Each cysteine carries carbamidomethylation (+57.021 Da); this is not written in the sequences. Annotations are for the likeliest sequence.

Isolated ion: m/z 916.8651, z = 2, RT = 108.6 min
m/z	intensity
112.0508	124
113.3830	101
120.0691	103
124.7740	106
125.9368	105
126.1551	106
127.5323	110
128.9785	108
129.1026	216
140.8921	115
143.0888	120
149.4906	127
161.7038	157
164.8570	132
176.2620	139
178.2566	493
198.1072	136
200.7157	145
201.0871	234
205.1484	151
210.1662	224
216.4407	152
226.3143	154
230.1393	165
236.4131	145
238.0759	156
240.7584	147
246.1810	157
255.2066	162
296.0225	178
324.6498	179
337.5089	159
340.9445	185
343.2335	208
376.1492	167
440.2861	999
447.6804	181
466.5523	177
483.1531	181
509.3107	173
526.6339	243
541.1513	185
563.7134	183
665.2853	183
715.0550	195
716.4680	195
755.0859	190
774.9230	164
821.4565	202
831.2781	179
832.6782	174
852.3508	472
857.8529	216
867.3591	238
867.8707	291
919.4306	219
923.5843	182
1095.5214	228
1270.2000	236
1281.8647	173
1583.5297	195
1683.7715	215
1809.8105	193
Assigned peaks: y2 246.1810; y3 343.2335; y4 440.2861; y8 919.4306; b2 201.0871; y1-H2O 129.1026; y5-H3PO4 509.3107; y8-H3PO4 821.4565; p-H3PO4++ 867.8707
Candidate sequences:
#1 AELGM[Oxidation]NDS[Phospho]PSQS[Phospho]PPVK	highly likely
Modified residues: oxidation on M5, phosphorylation on S8 and phosphorylation on S12
Monoisotopic mass: 1831.7101 Da
Error: +3.0 ppm
Explained intensity: 22%
Observed mass: 1831.716 Da

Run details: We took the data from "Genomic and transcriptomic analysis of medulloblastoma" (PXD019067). Source species: Mus musculus. The study asks how loss of the nuclear-envelope phosphatase CTDNEP1 drives MYC-amplified medulloblastoma. Label-free phosphoproteomics compared primary cerebellar neural progenitor cells from Ctdnep1 conditional knockout mice with control mice to find candidate CTDNEP1 substrates. Sample details: material: cerebellar neural progenitor cells (primary culture); extract: phosphopeptides. Proteins were proteolysed with trypsin. Instrument = LTQ Orbitrap Elite.